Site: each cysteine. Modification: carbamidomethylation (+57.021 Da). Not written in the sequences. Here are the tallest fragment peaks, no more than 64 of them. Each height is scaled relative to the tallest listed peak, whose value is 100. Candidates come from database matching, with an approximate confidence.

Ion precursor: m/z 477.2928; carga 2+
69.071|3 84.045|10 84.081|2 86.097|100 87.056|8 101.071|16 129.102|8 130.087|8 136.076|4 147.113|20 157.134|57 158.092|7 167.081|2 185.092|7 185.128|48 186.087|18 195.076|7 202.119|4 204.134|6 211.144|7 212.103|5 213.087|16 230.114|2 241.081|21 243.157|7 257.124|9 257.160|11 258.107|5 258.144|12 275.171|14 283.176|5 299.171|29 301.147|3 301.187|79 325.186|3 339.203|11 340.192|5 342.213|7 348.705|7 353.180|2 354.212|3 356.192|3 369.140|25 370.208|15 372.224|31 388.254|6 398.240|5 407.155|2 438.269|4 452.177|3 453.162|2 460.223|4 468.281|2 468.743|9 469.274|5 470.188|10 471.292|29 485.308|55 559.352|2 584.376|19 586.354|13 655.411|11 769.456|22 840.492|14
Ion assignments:
84.081 imm K-NH3
86.097 imm L/I
87.056 imm N
129.102 y1-H2O
130.087 y1-NH3
147.113 y1
157.134 a2
158.092 int(AN-CO)
185.128 b2
186.087 int(AN)
204.134 y2
257.124 int(ANA)
283.176 y3-H2O
299.171 b3
301.187 y3
325.186 int(VAPG)
342.213 a4
353.180 b4-NH3
354.212 y4-H2O
370.208 b4
372.224 y4
398.240 int(NAIV)
471.292 y5
584.376 y6
655.411 y7
769.456 y8
840.492 y9
Hits: {"IANAIVAPGK": "very strong"}
Precursor mass error: +0.5 ppm
Explained intensity: 64%
Cleavages seen: 9 of 9
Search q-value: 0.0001
Source protein: Fructose-bisphosphate aldolase (PSYICH_LOCUS3347, A0A9P0G9X2)
Protein positions: 19-28
Neutral mass: 952.571 Da
Order not fixed by the main ion series: none

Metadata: The sample originates from Psylliodes chrysocephalus. The study asks whether the microRNA pathway regulates obligatory summer dormancy (aestivation) in the cabbage stem flea beetle. Female adults fed dsRNA against Dicer-1 and Drosha, or control dsRNA against GFP, were sampled before aestivation (5 days) and during aestivation (15 days), with controls also at 30 days. Whole-body proteomes were compared by label-free quantification. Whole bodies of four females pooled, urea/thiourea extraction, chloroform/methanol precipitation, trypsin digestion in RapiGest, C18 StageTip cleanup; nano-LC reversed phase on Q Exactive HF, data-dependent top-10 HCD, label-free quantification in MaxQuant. Experimental condition: material: whole body, adult females (pool of 4). The digesting enzyme was trypsin. The method of fragmentation was HCD.